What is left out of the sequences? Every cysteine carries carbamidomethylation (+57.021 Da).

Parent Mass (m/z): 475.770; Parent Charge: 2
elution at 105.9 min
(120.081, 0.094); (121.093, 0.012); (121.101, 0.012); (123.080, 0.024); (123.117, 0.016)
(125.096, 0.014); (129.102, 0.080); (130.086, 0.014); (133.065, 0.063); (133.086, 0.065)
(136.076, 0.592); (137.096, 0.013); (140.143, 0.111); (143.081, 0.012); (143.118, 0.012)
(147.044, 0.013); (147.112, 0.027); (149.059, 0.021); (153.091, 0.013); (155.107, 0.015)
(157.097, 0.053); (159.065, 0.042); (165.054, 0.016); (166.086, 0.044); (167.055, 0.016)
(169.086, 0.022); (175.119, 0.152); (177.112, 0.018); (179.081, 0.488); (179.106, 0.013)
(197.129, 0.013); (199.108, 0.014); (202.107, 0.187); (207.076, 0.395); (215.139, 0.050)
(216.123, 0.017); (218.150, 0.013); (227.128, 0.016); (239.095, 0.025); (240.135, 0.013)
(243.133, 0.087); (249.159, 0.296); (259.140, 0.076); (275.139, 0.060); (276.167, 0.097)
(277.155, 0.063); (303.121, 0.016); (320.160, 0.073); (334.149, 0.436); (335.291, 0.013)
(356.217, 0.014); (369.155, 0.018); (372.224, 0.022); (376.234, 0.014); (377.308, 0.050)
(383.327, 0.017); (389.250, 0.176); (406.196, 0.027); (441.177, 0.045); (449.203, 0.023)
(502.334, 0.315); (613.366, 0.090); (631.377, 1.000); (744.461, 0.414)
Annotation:
y1 +R: 175.119
y2 +T: 276.167
y3 +L: 389.250
y4 +L: 502.334
y5 +E: 631.377
y6 +I: 744.461
b1 +(carb)-Y: 207.076
b2 +I: 320.160
b3 +E: 449.203
y2-NH3: 259.140
y3-NH3: 372.224
y5-H2O: 613.366
a1: 179.081
int(LT-H2O): 197.129
int(LT): 215.139
int(IE): 243.133
int(IEL): 356.217
immonium Y: 136.076
ID: (carb)-YIELLTR (probable)
Modifications: carbamylation on the N-terminus | Molecular formula: C43H71N11O13 | Monoisotopic mass: 949.5233 Da | Matched intensity: 65% | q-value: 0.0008 | From protein: Desmoplakin (DSP, P15924) | Residues: 1003-1009 | Species: Homo sapiens | Observed mass: 949.525 Da

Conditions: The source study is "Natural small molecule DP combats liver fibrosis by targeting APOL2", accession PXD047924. Source organism: Homo sapiens. LX-2 cells or lysates labeled with DP-PT probe (±DP competitor), UV 365 nm crosslinking, click chemistry with biotin-PEG4-azide, streptavidin pull-down, SDS-PAGE, in-gel digestion, nanoLC-MS/MS on Q Exactive Plus. Sample details: strain: LX-2; material: hepatic stellate cells (live-cell labeling); comparison: 10 µM DP-PT probe versus no-probe control. Digestion enzyme: trypsin. Acquired with HCD fragmentation.